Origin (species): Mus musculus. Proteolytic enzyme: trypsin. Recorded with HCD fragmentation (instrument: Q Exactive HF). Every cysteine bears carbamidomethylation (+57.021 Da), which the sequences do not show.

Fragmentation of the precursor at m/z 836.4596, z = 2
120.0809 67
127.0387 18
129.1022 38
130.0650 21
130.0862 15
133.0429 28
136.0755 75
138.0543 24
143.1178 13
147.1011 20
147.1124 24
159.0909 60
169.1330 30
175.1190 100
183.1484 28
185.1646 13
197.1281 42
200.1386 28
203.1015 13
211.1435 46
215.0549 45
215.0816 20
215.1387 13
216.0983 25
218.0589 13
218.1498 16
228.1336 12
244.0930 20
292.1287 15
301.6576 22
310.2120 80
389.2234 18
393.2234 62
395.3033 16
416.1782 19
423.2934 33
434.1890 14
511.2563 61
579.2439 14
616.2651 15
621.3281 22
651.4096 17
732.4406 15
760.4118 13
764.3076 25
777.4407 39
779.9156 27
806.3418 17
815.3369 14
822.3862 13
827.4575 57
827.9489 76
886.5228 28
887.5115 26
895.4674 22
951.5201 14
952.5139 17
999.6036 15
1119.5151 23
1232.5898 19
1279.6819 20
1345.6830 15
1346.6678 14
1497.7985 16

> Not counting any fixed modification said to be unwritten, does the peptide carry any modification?
Yes, namely deamidation on Q11.

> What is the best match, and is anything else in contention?
1. LPVLLDEDRVQ(deam)AFR (0.98)

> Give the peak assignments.
ion	m/z
y1 +R	175.12
y3 +AF	393.22
y5 +VQ(deam)	621.33
y6 +R	777.44
y8++ +ED	511.26
y13++	779.92
b2 +LP	211.14
b3 +V	310.21
b4 +L	423.29
b6 +LD	651.41
b8 +ED	895.47
b11 +RVQ(deam)	1279.68
b13 +AF	1497.80
y6-NH3	760.41
y9-NH3	1119.52
y10-NH3	1232.59
y11-NH3	1345.68
a2	183.15
a4	395.30
parent-H2O++	827.46
parent-NH3++	827.95
internal PV-CO	169.13
internal PV	197.13
imm(F)	120.08

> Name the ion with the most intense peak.
m/z 175.1190 corresponds to y1, i.e. the last residue (R), charge 1+.